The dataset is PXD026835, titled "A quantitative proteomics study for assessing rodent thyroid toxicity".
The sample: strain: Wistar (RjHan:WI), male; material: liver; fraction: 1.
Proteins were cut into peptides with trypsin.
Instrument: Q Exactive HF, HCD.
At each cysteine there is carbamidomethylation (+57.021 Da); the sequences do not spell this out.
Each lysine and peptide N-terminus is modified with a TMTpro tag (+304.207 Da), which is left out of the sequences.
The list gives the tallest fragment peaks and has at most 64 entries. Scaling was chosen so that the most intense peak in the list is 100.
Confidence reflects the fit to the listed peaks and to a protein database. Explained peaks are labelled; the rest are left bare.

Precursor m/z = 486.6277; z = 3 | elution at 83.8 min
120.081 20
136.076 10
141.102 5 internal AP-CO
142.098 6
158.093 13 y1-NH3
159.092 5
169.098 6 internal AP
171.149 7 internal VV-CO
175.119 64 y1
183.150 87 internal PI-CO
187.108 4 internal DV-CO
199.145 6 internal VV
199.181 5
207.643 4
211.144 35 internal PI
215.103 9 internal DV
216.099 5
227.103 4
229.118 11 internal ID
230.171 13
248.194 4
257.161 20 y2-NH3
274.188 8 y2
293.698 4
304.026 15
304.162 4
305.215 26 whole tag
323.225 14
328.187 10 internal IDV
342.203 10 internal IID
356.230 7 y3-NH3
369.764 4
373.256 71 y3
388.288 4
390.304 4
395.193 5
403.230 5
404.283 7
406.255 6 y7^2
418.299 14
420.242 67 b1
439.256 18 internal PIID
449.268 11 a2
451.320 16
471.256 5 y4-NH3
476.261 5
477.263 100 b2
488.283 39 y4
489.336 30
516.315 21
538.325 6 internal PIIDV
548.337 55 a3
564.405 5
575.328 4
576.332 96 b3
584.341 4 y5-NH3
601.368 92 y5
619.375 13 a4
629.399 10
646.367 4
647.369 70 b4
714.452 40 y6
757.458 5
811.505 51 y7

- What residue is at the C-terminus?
  R, that is, arginine.

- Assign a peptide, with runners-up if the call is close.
  N(+0.98)GVAPIIDVVR (confidence 99%)

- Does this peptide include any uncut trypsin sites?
  No missed cleavages.

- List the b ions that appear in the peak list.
  b1, b2, b3 and b4.

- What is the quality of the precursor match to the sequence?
  The calculated m/z is 486.6264, so the error is +2.6 ppm.

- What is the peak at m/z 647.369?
  m/z 647.369 represents b4, namely the first 4 residues (NGVA), charge 1+.